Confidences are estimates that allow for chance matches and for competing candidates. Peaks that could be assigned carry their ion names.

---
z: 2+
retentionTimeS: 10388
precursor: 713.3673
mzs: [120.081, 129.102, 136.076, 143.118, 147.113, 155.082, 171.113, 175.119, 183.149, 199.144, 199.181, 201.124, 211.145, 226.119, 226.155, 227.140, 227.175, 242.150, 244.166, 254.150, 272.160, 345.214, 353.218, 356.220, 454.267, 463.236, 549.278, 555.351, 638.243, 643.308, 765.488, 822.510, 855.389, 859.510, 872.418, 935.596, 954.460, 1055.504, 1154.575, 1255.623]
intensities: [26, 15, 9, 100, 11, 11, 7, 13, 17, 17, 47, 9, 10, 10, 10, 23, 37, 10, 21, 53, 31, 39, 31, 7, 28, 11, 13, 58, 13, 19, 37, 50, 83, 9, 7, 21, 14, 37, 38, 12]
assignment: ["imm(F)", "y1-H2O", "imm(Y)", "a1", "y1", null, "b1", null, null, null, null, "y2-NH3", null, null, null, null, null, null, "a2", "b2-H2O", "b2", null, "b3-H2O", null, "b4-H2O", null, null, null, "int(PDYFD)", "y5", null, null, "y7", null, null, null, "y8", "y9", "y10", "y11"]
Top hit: (+57.02)-LTVTVPDYFDAK, probability 80%
Precursor neutral mass: 1424.720 Da

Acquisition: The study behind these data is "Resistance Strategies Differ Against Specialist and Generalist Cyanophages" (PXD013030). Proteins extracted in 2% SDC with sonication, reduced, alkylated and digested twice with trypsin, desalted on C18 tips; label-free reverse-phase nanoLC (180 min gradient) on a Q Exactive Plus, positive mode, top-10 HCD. The sample: organism: Synechococcus; treatment: cyanophage infection. The proteins were cleaved with trypsin. The technique used to fragment the peptides was HCD.